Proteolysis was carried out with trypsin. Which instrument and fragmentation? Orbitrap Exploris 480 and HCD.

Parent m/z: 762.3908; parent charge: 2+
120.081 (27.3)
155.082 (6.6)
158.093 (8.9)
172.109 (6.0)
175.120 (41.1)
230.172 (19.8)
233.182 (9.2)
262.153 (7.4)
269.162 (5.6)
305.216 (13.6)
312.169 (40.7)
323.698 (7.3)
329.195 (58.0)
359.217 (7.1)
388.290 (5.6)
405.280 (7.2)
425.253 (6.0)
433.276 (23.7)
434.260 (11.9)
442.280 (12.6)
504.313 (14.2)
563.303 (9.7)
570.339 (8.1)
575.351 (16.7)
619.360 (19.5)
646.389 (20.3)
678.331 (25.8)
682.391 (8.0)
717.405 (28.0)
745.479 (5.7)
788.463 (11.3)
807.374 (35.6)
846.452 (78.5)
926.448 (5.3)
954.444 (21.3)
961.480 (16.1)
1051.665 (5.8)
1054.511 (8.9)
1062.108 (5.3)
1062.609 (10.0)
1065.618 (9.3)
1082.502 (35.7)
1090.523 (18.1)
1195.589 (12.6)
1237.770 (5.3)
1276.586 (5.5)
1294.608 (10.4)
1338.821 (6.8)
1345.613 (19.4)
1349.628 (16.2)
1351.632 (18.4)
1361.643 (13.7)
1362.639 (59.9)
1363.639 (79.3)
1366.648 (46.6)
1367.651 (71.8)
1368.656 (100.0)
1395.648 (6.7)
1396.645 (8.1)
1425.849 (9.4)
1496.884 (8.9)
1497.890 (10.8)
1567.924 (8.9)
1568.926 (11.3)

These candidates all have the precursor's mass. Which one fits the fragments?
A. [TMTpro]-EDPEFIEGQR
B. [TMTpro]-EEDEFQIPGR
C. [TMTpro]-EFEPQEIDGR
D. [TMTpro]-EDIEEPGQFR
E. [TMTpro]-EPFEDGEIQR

It is B, [TMTpro]-EEDEFQIPGR.

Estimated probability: 99%
Ions assigned: {"imm. F": 120.081, "internal PG": 155.082, "y1-NH3": 158.093, "y1": 175.120, "intact tag": 305.216, "y3-NH3": 312.169, "y3": 329.195, "y4-NH3": 425.253, "b1": 434.260, "y4": 442.280, "b2": 563.303, "y5": 570.339, "b3": 678.331, "y6": 717.405, "b4": 807.374, "y7": 846.452, "a5": 926.448, "b5": 954.444, "y8": 961.480, "a6": 1054.511, "b6": 1082.502, "y9": 1090.523, "b7": 1195.589}